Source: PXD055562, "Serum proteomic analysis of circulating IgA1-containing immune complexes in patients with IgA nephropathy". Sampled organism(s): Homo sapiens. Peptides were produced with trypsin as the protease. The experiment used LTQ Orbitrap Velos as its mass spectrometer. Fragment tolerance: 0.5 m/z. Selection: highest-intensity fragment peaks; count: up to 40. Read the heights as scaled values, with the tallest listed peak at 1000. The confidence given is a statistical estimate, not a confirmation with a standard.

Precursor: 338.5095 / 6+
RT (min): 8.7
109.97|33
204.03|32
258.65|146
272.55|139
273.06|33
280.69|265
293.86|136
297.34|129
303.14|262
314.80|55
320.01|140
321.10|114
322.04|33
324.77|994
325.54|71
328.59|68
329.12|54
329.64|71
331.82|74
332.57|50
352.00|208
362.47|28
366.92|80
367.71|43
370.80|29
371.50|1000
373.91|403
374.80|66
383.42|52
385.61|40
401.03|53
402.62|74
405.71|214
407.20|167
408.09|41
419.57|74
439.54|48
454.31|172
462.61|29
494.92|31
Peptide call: IRHHPEHFSGRPREDR [90%]
PTMs: none
Formula: C86H132N34O24
Precursor error: -1.0 ppm
Intensity explained: 34%
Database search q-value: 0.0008
From protein: Fibronectin (FN1, P02751)
Species: Homo sapiens
Residues whose order the peaks leave open: I1-H3, P5-H7, S9-R16
Ions assigned: 109.97 [immonium H]; 272.55 [b4++]; 324.77 [y8+++]; 373.91 [y9+++]; 407.20 [b3]; 408.09 [b3 13C]; 454.31 [b7++]